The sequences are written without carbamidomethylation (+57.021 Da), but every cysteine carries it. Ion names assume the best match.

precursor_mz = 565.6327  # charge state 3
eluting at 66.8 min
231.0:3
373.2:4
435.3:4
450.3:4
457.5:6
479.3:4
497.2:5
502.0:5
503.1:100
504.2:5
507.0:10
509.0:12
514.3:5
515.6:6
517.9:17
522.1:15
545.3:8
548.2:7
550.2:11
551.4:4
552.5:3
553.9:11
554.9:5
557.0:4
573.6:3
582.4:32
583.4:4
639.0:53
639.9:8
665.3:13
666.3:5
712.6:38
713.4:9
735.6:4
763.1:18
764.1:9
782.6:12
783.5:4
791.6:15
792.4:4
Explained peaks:
y3 +FLR	435.3
y4 +D	550.2
y5 +N[+0.9840]	665.3
y8^2 +NRV	517.9
y9^2 +E	582.4
y10^2 +L	639.0
y11^2 +F	712.6
y12^2 +T	763.1
y13^2 +G	791.6
y13-18^2	782.6
b5-18	514.3
b9-18^2	507.0
y8-18^2 or y12^3	509.0
y4 iso1	551.4
y5 iso1	666.3
Likeliest peptide: LGTFLENRVN[+0.9840]DFLR - 95%
Modified residues: deamidation on N10 | Calculated monoisotopic mass: 1693.8788 Da | Precursor mass error: -1.5 ppm | Intensity explained: 51% | Bond coverage: 9 of 13 | Protein match: Histone acetyltransferase p300 (EP300, Q09472) | Location: 1298-1311 | Protein's organism: Homo sapiens | Precursor neutral mass: 1693.876 Da | Order taken from the database: N7-V9, F12-R14

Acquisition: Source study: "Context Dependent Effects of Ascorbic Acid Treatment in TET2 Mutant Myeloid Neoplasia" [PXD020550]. Source species: Homo sapiens. Proteins were subjected to digestion with trypsin. Note that the data were acquired on LTQ Orbitrap Elite with CID fragmentation. MS2 resolution: low (0.5 m/z tolerance).